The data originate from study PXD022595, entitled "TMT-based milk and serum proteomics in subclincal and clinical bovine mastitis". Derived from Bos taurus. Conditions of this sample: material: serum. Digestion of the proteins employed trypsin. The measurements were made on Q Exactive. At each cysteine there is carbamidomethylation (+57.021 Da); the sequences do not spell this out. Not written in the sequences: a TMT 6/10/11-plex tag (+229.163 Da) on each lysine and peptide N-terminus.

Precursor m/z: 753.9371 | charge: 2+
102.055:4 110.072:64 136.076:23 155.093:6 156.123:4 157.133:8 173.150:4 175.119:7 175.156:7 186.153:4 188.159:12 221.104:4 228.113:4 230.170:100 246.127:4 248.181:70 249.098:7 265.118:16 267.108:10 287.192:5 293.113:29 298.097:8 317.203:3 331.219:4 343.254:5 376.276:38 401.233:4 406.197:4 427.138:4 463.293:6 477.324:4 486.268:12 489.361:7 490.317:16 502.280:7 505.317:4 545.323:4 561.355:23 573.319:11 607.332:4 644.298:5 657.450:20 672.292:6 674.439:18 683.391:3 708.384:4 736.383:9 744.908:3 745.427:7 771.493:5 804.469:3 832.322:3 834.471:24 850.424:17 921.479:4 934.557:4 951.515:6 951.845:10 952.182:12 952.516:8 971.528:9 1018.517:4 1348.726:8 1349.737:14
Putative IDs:
1. GNTAYNPALK (confident)
Modified residues: only the fixed ones | Elemental formula: C62[13C]8H113N15[15N]2O19 | Precursor error: -0.7 ppm | Explained intensity: 35% | Cleavages seen: 8 of 9 | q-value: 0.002 | Protein: Ig-like domain-containing protein (A5D7Q2) | Species: Bos taurus | Observed mass: 1505.860 Da | Peptide ends: one end was not made by the enzyme
Marked peaks:
Imm-Y: 136.076
tag ion: 230.170
b1: 287.192
y1: 376.276
b2: 401.233
y2: 489.361
b3: 502.280
a4: 545.323
b4: 573.319
y4: 657.450
a5: 708.384
b5: 736.383
p-NH3²⁺: 745.427
y5: 771.493
b6: 850.424
y6: 934.557
b8: 1018.517